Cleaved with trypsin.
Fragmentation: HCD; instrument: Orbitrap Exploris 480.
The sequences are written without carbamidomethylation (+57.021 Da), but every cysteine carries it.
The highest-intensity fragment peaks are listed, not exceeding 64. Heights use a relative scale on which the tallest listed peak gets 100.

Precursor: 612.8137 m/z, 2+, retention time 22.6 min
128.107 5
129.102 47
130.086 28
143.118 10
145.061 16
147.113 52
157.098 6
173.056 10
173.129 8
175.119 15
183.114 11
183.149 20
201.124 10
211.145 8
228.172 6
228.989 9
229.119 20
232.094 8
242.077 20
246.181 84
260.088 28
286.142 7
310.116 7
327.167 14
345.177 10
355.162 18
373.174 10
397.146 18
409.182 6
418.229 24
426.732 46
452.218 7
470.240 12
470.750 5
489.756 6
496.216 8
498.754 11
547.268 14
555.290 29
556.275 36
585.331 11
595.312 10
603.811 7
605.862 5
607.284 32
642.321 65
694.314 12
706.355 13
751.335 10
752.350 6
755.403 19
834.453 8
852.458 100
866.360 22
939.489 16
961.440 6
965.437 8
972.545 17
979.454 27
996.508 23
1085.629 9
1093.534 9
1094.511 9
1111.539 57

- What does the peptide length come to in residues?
  The peptide has 12 residues.

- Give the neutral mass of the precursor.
  A neutral mass of 1223.613 Da follows from (m/z − 1.00728) × 2.

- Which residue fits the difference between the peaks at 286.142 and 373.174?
  A difference of 87.032 is observed; it matches serine (S), residue mass 87.032.

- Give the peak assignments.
  129.102 = y1-H2O, 130.086 = y1-NH3, 145.061 = int. GS, 147.113 = y1, 173.056 = int. DG, 183.149 = int. PI-CO, 201.124 = a2, 211.145 = int. PI, 228.172 = y2-H2O, 229.119 = b2, 242.077 = int. DGS-H2O, 246.181 = y2, 260.088 = int. DGS, 286.142 = b3, 310.116 = int. HGD, 345.177 = a4, 355.162 = b4-H2O, 373.174 = b4, 397.146 = int. SHGD, 409.182 = int. HGDV, 418.229 = y4, 426.732 = y8++, 452.218 = b5-H2O, 489.756 = y10-H2O++, 498.754 = y10++, 547.268 = y11-H2O++, 555.290 = y5, 556.275 = y11++, 603.811 = precursor-H2O++, 607.284 = int. PISHGD, 642.321 = y6, 755.403 = y7, 834.453 = y8-H2O, 852.458 = y8, 939.489 = y9, 961.440 = b10-H2O, 979.454 = b10, 996.508 = y10, 1093.534 = y11-H2O, 1094.511 = y11-NH3, 1111.539 = y11

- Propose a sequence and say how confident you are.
  LDGSPISHGDVK 0.99

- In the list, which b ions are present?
  b2, b3, b4 and b10.

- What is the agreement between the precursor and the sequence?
  From the calculated m/z, 612.8146, an error of -1.4 ppm follows.

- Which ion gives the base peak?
  At m/z 852.458: y8, corresponding to the last 8 residues (PISHGDVK), charge 1+.